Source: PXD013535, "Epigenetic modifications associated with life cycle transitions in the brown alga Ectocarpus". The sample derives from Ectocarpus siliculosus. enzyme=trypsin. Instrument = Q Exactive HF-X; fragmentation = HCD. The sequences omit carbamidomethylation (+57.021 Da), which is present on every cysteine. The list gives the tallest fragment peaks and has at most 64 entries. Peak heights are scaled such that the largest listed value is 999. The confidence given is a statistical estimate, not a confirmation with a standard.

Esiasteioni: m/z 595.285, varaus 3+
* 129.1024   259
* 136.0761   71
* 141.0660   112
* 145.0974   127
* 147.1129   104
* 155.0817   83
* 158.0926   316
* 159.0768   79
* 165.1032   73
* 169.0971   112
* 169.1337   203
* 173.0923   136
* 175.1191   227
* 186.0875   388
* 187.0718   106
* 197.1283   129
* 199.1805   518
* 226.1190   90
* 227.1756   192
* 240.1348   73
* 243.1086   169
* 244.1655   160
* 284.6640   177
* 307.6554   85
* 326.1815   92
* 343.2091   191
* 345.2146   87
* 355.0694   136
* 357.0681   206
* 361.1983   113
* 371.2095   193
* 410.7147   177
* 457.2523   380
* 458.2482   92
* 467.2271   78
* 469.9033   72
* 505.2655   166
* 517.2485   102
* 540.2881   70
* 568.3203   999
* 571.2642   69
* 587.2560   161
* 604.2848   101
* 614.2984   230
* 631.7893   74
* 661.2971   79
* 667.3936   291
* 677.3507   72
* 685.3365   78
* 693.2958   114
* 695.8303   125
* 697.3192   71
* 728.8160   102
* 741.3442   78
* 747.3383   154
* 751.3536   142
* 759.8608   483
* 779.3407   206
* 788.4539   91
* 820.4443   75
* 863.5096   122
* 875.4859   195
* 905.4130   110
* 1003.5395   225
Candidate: LLTAEDASNQHM(+15.99)PGQR, probability 0.99
Modified residues: oxidation on M12 | Formula: C72H118N24O27S | Backbone bonds with an ion: 8 of 15 | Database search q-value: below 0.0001 | Source protein: VWFA domain-containing protein (Esi_0028_0109, D8LK28) | Protein's organism: Ectocarpus siliculosus | Observed mass: 1782.833 Da
What each peak is:
199.1805	a2
457.2523	y4
158.0926	y1-NH3
175.1191	y1
779.3407	y14++
227.1756	b2
587.2560	y5-NH3
747.3383	y14-CH4SO++
693.2958	y12++
728.8160	y13++
604.2848	y5
661.2971	y12-CH4SO++
741.3442	y6
677.3507	y6-CH4SO
540.2881	y5-CH4SO
571.2642	y10++
Probable co-eluting peptide: NAGASSSGVLTPK, 2+, precursor 594.81. Ions: y1 147.1129, b2 186.0875, b3 243.1086, y2 244.1655, y3 345.2146, y8 788.4539, y9 875.4859, y11 1003.5395